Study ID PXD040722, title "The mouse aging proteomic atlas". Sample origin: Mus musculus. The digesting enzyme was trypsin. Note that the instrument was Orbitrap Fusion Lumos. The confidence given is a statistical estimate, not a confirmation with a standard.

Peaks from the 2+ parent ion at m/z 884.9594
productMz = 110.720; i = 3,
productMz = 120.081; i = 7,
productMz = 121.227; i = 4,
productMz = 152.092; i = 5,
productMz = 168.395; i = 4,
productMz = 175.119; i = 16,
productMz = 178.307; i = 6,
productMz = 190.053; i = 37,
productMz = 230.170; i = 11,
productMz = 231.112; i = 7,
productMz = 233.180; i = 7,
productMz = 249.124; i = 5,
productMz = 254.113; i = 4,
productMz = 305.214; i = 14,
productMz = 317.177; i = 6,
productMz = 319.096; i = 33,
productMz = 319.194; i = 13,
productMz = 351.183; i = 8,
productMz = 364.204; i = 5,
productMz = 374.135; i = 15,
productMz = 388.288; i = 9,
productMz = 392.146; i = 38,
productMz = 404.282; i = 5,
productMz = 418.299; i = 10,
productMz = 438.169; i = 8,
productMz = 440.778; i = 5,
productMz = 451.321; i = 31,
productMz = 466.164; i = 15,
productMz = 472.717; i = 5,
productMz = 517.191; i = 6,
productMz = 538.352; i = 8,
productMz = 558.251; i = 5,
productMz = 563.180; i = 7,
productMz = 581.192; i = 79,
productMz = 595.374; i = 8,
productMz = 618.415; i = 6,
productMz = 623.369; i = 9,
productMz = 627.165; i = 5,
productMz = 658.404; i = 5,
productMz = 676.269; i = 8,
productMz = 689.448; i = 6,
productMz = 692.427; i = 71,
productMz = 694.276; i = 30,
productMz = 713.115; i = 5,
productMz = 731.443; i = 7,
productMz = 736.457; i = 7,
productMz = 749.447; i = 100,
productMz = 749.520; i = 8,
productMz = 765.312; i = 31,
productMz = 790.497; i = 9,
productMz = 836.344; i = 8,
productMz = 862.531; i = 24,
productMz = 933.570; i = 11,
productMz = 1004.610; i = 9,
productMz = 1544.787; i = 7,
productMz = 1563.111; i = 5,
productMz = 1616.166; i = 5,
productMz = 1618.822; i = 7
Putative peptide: [Acetyl]-M[Oxidation]EFDLAAALGPGSK[TMTpro] (confidence 0.99)
Modified residues: acetylation on the N-terminus, oxidation on M1 and a TMTpro tag on K14 | Molecular formula: C72[13C]7H126N16[15N]2O25S | Calculated mass: 1767.9038 Da | Share of listed intensity explained: 73% | Bonds covered: 13 of 13 | Measured neutral mass: 1767.904 Da | Order not fixed by the main ion series: none
Annotated peaks: y(1) at 451.321; y(2) at 538.352; y(3) at 595.374; y(4) at 692.427; y(5) at 749.447; y(6) at 862.531; y(7) at 933.570; y(8) at 1004.610; b(1) at 190.053; b(2) at 319.096; b(3) at 466.164; b(4) at 581.192; b(5) at 694.276; b(6) at 765.312; b(7) at 836.344; y(5)-18 at 731.443; b(4)-64 at 517.191; b(4)-18 at 563.180; b(5)-18 at 676.269; a(3) at 438.169; internal EFD-18 at 374.135; internal EFD at 392.146; imm. F at 120.081; cleaved tag at 305.214